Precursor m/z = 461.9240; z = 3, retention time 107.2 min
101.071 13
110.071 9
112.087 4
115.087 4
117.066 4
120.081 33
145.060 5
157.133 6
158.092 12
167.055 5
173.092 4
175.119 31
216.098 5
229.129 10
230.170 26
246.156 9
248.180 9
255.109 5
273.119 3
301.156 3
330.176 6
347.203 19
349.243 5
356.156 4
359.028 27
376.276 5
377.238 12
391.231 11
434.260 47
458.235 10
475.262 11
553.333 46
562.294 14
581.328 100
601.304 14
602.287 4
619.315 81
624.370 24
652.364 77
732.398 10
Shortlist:
#1 [TMT6plex]-FGFAIGSQTAR	99%
Modifications: a TMT 6/10/11-plex tag on the N-terminus
Elemental formula: C60[13C]4H99N16[15N]O17
Theoretical neutral mass: 1382.7509 Da
Precursor error: -0.6 ppm
Share of listed intensity explained: 89%
Cleavages seen: 10 of 10
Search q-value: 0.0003
Source protein: PEST proteolytic signal-containing nuclear protein (Pcnp, Q6P8I4)
Protein's organism: Mus musculus
Stretches of unproven order: none
Peak annotations: immonium Q 101.071 | immonium R-NH3 112.087 | internal GS-CO 117.066 | immonium F 120.081 | internal GS 145.060 | y1-NH3 158.092 | internal TA 173.092 | y1 175.119 | internal SQ 216.098 | y2-NH3 229.129 | intact tag 230.170 | y2 246.156 | internal GSQ-H2O 255.109 | internal GSQ 273.119 | y6-H2O²⁺ 301.156 | y3-NH3 330.176 | y3 347.203 | a1 349.243 | b1 377.238 | b2 434.260 | y4-NH3 458.235 | y4 475.262 | a3 553.333 | y5 562.294 | b3 581.328 | y6-H2O 601.304 | y6-NH3 602.287 | y6 619.315 | a4 624.370 | b4 652.364 | y7 732.398

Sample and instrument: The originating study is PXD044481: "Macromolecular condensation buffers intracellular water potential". The sample was taken from Mus musculus. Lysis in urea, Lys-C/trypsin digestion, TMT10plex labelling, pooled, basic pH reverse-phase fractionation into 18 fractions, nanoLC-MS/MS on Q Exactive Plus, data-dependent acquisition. The sample: material: primary lung fibroblasts; tmt channels: control, hypoosmotic, hyperosmotic, low temperature, high temperature (duplicates) mixed in one run. The digestion used trypsin. Fragmented using HCD.